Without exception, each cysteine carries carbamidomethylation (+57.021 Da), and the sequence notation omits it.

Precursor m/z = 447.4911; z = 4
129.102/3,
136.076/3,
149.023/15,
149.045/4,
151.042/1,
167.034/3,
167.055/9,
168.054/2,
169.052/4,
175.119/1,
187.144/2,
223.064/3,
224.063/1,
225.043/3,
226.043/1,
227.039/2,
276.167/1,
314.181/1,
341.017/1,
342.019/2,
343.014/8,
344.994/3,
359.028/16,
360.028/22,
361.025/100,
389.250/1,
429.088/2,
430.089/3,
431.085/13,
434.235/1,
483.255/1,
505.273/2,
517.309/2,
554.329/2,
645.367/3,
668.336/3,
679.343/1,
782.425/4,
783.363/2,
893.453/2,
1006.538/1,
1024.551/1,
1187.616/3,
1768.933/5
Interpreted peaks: 175.119 = y1; 276.167 = y2; 389.250 = y3; 517.309 = y4; 645.367 = y5; 782.425 = y6; 1024.551 = y8; 1187.616 = y9; 314.181 = y5-18^2+; 1006.538 = y8-18; 483.255 = b4-18; 136.076 = imm. Y
Possible sequences: {"EKDKVYEIHQQITR": "90%"}
Modified residues: none
Calculated monoisotopic mass: 1785.9373 Da
Bonds covered: 8 of 13
Residues the ladder does not order: E1-V5, E7-I8

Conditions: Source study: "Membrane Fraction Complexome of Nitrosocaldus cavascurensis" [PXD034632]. Organism: Candidatus Nitrosocaldus cavascurensis. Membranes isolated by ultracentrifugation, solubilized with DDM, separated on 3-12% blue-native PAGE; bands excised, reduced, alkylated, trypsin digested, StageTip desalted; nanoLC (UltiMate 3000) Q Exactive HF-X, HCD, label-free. Recorded for this sample: material: cell membrane fraction; medium: freshwater medium with 1 mM ammonium chloride and 1 mM pyruvate; setting: bioreactor batch culture at 68 °C, pH 7.0; extract: n-dodecyl-beta-D-maltoside solubilized membrane proteins, blue-native PAGE gel bands. The protease here was trypsin. The peak lists were processed by MaxQuant, which moves fragments of known charge to their 1+ m/z.